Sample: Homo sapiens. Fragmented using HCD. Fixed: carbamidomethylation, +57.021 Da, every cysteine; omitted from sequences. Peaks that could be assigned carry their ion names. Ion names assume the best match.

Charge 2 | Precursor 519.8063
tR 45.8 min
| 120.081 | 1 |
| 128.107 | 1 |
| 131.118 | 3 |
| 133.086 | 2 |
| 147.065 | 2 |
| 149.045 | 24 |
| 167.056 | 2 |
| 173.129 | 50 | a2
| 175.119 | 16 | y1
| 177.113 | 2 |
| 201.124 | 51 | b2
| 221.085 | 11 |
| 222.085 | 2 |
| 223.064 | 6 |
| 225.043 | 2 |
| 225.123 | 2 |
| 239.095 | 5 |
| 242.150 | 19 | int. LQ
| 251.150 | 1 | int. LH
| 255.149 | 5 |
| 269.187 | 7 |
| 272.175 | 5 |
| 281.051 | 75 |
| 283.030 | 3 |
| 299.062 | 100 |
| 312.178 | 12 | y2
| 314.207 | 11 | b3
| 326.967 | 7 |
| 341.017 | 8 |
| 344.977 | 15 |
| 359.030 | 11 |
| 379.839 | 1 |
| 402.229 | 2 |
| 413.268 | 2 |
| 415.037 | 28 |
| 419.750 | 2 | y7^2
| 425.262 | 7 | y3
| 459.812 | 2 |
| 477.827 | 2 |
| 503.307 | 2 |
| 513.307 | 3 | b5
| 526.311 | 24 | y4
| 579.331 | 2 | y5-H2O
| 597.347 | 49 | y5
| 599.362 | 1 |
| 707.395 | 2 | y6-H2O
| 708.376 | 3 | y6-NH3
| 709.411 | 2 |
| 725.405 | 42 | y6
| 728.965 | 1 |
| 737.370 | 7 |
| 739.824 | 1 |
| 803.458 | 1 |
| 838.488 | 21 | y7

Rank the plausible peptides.
#1 SLLQATLHR, 0.99

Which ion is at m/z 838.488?
The ion y7 gives the peak at m/z 838.488; it corresponds to the last 7 residues (LQATLHR), charge 1+.

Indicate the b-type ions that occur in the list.
b2, b3 and b5.

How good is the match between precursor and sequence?
That is an error of -0.1 ppm, since the calculated m/z is 519.8064.